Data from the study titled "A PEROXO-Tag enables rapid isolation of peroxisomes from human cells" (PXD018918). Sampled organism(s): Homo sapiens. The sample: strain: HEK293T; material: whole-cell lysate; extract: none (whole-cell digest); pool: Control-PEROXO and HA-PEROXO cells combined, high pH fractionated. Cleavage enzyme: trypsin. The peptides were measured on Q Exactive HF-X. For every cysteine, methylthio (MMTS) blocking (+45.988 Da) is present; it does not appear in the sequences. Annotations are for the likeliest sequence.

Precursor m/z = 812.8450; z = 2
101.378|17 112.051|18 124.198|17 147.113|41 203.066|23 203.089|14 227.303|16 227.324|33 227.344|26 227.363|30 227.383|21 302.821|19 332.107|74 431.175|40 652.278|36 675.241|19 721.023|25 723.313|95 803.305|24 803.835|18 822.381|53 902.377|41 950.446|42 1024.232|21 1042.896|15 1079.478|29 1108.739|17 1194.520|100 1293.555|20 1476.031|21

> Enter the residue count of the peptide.
Length: 14 residues.

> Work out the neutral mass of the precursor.
By the relation M = (m/z − 1.00728) × 2, M is 1623.675 Da.

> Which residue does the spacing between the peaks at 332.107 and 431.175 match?
The observed gap, 99.068, agrees with the residue mass of valine (V), 99.068.

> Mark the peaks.
147.113: y_1
652.278: y_5
723.313: y_6
822.381: y_7
950.446: y_8
1079.478: y_9
1194.520: y_10
203.066: b_2
332.107: b_3
431.175: b_4
675.241: b_6
803.305: b_7
902.377: b_8
803.835: p-H2O^2

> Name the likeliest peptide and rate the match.
1. SDEVDEQVACQEVK [almost certain, 99%]